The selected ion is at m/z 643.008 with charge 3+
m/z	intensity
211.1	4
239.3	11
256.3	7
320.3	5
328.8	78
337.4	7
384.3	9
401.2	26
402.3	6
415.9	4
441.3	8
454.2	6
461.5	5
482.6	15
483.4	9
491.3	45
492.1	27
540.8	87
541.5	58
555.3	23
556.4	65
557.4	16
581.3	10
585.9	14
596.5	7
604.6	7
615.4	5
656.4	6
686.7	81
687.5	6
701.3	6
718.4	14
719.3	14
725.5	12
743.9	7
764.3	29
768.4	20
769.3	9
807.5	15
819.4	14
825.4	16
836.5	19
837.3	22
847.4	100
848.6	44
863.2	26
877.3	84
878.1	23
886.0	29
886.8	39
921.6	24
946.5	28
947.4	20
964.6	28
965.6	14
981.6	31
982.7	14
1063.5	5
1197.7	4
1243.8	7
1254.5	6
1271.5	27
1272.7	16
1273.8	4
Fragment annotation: y3 +PER at 401.2, y5 +VR at 656.4, y5²⁺ at 328.8, y8 +PVE at 981.6, y8²⁺ at 491.3, y9²⁺ +V at 540.8, y11²⁺ +YQ at 686.7, y12²⁺ +N(deam) at 743.9, y15²⁺ +GGA at 836.5, y16²⁺ +V at 886.0, b2 +RV at 256.3, b5 +GGA at 441.3, b6 +N(deam) at 556.4, b8 +YQ at 847.4, b9 +V at 946.5, b12 +PVE at 1271.5, b14²⁺ +VR at 764.3, b16²⁺ +PE at 877.3, y6-NH3 at 768.4, y9-NH3 at 1063.5, b7-H2O at 701.3, b12-NH3 at 1254.5, y3-NH3 or y6-H2O²⁺ at 384.3, y3 iso1 at 402.3, y6-NH3 iso1 at 769.3, b9 iso1 at 947.4, y8 iso1 at 982.7, b12 iso1 at 1272.7
Peptide call: RVGGAN(deam)YQVPVEVRPER
Certainty: likely
Alternatives: RVGGANYQ(deam)VPVEVRPER (long shot)
Localization is not certain.
Protein match: Small ribosomal subunit protein uS7 (rpsG, P21469); Location: 79-95; Protein's organism: Bacillus subtilis; Neutral mass: 1926.002 Da

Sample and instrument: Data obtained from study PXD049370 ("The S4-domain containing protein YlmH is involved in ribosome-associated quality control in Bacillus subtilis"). In terms of species, the sample is from Bacillus subtilis subsp. subtilis str. 168. Experimental condition: strain: 168; material: cells; medium: LB; extract: anti-FLAG affinity pull-down, in-gel tryptic digest. The digesting enzyme was trypsin. Run on Q Exactive Plus. Expect fragment mass errors of up to 0.5 m/z.